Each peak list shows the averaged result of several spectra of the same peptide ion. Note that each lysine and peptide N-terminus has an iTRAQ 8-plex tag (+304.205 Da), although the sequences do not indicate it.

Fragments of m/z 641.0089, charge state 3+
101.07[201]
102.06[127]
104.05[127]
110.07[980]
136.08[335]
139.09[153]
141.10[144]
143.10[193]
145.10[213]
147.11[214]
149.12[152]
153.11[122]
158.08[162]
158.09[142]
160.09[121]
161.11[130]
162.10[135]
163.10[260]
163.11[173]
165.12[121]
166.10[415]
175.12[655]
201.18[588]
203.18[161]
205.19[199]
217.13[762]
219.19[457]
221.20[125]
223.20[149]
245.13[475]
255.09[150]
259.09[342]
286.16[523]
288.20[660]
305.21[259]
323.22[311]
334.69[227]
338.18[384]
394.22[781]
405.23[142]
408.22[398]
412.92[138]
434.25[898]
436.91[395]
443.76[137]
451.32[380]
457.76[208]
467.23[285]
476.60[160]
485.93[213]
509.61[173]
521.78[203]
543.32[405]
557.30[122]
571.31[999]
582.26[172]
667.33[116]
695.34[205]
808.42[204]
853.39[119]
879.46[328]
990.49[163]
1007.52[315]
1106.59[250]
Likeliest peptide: EHPFVQALIDEYR
Assignment confidence: very high, 99%
Calculated mass: 1920.0048 Da
Intensity explained: 54%
From protein: Trifunctional NAD biosynthesis/regulator protein NadR (nadR, P27278)
Protein's organism: Escherichia coli
Stretches of unproven order: none
Annotated peaks: [(571.31, "b2"), (110.07, "imm. H"), (434.25, "b1"), (217.13, "internal PF-CO"), (175.12, "y1"), (286.16, "b2++"), (245.13, "internal PF"), (543.32, "a2"), (408.22, "b4++"), (338.18, "y2"), (136.08, "imm. Y"), (879.46, "y7"), (1007.52, "y8"), (467.23, "y3"), (305.21, "intact tag"), (1106.59, "y9"), (334.69, "b3++"), (457.76, "b5++"), (695.34, "y5"), (808.42, "y6"), (521.78, "b6++"), (101.07, "imm. Q"), (582.26, "y4"), (990.49, "y8-NH3"), (158.09, "y1-NH3"), (102.06, "imm. E"), (557.30, "b7++")]

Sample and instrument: Origin (species): Escherichia coli. Fragmentation technique: HCD.